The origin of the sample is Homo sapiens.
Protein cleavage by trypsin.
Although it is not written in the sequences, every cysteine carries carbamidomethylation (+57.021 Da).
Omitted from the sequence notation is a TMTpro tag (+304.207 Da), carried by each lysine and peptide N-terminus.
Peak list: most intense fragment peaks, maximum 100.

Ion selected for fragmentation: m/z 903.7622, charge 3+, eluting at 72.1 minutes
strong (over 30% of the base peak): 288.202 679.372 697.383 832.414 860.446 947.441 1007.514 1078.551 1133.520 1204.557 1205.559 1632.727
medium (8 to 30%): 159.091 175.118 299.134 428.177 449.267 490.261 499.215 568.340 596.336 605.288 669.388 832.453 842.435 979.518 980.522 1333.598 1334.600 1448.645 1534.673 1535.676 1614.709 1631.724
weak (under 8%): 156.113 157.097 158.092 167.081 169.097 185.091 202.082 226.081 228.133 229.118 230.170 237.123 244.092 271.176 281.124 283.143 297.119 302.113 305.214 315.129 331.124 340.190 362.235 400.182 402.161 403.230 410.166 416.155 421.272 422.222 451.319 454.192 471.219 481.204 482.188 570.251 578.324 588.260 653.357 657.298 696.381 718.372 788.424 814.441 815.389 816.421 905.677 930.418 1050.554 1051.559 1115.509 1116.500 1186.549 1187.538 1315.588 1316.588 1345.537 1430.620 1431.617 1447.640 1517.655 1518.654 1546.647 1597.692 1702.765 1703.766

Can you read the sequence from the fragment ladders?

A precursor at m/z 903.7622 with charge 3+ means a neutral mass of 2708.265 Da.

The y-ion series, read from the C-terminus, with a start of 19.018 (water plus a proton):
y1 175.118: +156.100 = R
y2 288.202: +113.084 = L/I
y3 403.230: +115.028 = D
y4 490.261: +87.031 = S
y5 605.288: +115.027 = D
y6 718.372: +113.084 = L/I
y7 832.414: +114.042 = N
y8 947.441: +115.027 = D
y9 1133.520: +186.079 = W
y10 1204.557: +71.037 = A
y11 1333.598: +129.041 = E
y12 1447.640: +114.042 = N
y13 1534.673: +87.033 = S
y14 1631.724: +97.051 = P
y15 1702.765: +71.041 = A
The whole peptide (MH+) lies 1006.51 above the last y ion, matching a gap, not read here

Reading from the N-terminal end, the b series starts at a proton (1.007):
b1 362.235: +361.228 = G with the terminal +304.21
b2 449.267: +87.032 = S
b3 596.336: +147.069 = F
b4 697.383: +101.047 = T
b5 860.446: +163.063 = Y
b6 1007.514: +147.068 = F
b7 1078.551: +71.037 = A

We match the spectrum to GSFTYFAPSNEAWDNLDSDIR, calculated mass 2708.268 Da. The masses do not tell L from I, so that choice is not read from the ladders.

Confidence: secure
Annotated peaks:
157.097 int(PS-28)
158.092 y1-17
159.091 imm W
167.081 int(PS-18)
169.097 int(AP)
175.118 y1
185.091 int(PS)
202.082 int(SN)
226.081 int(NE-18)
228.133 int(NL)
229.118 int(LD)
237.123 y4-17^2
244.092 int(NE)
271.176 y2-17
281.124 int(PSN-18)
288.202 y2
297.119 int(NEA-18)
299.134 int(PSN)
302.113 int(WD)
305.214 cleaved tag
315.129 int(NEA)
331.124 int(SNE)
362.235 b1
402.161 int(SNEA)
403.230 y3
416.155 int(WDN)
421.272 a2
428.177 int(PSNE)
449.267 b2
490.261 y4
499.215 int(SFTY)
568.340 a3
578.324 b3-18
588.260 y5-17
596.336 b3
605.288 y5
669.388 a4
679.372 b4-18
697.383 b4
718.372 y6
815.389 y7-17
832.414 y7
832.453 a5
842.435 b5-18
860.446 b5
930.418 y8-17
947.441 y8
979.518 a6
980.522 a6 iso1
1007.514 b6
1050.554 a7
1078.551 b7
1115.509 y9-18
1116.500 y9-17
1133.520 y9
1186.549 y10-18
1187.538 y10-17
1204.557 y10
1205.559 y10 iso1
1315.588 y11-18
1333.598 y11
1334.600 y11 iso1
1430.620 y12-17
1447.640 y12
1448.645 y12 iso1
1517.655 y13-17
1518.654 y13-17 iso1
1534.673 y13
1535.676 y13 iso1
1614.709 y14-17
1631.724 y14
1702.765 y15